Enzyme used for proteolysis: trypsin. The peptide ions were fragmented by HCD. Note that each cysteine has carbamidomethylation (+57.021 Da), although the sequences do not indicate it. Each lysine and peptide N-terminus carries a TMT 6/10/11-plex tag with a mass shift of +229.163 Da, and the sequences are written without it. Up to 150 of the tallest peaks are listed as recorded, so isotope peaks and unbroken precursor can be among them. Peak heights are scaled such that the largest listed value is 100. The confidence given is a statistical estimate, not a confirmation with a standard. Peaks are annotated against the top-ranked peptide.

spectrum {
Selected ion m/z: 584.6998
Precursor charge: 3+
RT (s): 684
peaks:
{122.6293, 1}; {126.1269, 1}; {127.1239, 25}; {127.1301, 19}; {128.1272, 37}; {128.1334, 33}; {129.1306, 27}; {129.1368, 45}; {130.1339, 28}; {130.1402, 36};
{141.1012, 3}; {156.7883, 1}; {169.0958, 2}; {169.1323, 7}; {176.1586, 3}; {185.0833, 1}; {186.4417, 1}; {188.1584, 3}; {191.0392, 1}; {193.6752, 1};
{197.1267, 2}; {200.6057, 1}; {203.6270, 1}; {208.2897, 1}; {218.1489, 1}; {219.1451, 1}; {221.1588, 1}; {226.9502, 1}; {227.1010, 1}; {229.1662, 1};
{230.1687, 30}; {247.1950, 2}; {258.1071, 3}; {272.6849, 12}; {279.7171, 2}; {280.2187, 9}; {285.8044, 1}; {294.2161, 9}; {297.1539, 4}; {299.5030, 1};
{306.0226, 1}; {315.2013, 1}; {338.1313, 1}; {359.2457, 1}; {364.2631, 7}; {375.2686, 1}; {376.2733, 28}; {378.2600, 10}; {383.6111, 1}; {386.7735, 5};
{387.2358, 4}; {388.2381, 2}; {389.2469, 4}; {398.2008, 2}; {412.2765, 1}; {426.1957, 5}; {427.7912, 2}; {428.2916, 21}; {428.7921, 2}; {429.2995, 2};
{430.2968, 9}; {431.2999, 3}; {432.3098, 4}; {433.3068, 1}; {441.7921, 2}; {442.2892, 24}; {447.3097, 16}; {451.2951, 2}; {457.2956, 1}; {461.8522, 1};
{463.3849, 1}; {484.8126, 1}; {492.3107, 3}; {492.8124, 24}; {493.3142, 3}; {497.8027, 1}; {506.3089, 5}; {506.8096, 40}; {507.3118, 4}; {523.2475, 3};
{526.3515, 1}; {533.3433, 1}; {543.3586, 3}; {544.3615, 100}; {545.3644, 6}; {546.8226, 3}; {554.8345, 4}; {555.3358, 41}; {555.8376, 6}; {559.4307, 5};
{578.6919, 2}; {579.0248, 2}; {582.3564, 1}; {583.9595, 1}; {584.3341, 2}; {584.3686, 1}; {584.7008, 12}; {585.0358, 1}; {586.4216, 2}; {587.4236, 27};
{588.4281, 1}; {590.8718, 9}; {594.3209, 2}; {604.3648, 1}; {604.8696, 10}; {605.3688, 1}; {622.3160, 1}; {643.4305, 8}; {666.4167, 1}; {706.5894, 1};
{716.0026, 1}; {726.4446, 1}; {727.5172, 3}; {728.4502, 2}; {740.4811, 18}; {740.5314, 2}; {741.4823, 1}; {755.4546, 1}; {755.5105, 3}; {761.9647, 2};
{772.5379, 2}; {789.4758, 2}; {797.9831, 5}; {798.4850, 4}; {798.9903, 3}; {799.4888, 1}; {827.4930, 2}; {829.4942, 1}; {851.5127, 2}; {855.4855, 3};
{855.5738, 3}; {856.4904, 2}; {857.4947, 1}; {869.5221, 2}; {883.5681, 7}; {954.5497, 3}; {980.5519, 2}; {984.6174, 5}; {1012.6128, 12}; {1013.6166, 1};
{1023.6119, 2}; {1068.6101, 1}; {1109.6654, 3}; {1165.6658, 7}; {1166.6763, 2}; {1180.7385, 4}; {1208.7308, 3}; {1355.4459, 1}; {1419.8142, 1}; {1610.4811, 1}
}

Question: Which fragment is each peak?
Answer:
- 126.1269: reporter
- 127.1239: reporter
- 127.1301: reporter
- 128.1272: reporter
- 128.1334: reporter
- 129.1306: reporter
- 129.1368: reporter
- 130.1339: reporter
- 130.1402: reporter
- 141.1012: int. PA-CO
- 169.0958: int. PA
- 169.1323: int. PV-CO
- 197.1267: int. PV
- 227.1010: int. EP
- 230.1687: tag ion
- 258.1071: int. QE
- 272.6849: y3^2+
- 294.2161: b1^2+
- 297.1539: int. PAQ
- 359.2457: y1-NH3
- 376.2733: y1
- 378.2600: b3^2+
- 426.1957: int. PAQE
- 429.2995: y2-H2O
- 442.2892: b4^2+
- 447.3097: y2
- 497.8027: b5-H2O^2+
- 506.8096: b5^2+
- 507.3118: b5^2+ isotope
- 523.2475: int. PAQEP
- 526.3515: y3-H2O
- 544.3615: y3
- 545.3644: y3 isotope
- 546.8226: b6-NH3^2+
- 555.3358: b6^2+
- 555.8376: b6^2+ isotope
- 559.4307: a1
- 578.6919: parent-H2O^3+
- 579.0248: parent-NH3^3+
- 584.7008: parent^3+
- 585.0358: parent^3+ isotope
- 587.4236: b1
- 588.4281: b1 isotope
- 604.8696: b7^2+
- 605.3688: b7^2+ isotope
- 622.3160: int. PAQEPV
- 643.4305: y4
- 727.5172: a3
- 740.4811: y5
- 741.4823: y5 isotope
- 755.5105: b3
- 851.5127: y6-H2O
- 855.5738: a4
- 869.5221: y6
- 883.5681: b4
- 980.5519: y7-NH3
- 984.6174: a5
- 1012.6128: b5
- 1013.6166: b5 isotope
- 1068.6101: y8
- 1109.6654: b6
- 1165.6658: y9
- 1166.6763: y9 isotope
- 1180.7385: a7
- 1208.7308: b7

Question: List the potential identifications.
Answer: KPAQEPVPAK 99%

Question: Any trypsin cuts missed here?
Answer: It has none.

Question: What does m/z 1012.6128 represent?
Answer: That peak, m/z 1012.6128, is b5: the first 5 residues (KPAQE), charge 1+.

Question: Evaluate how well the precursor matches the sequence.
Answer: The m/z calculates to 584.7044, so the error is -7.9 ppm.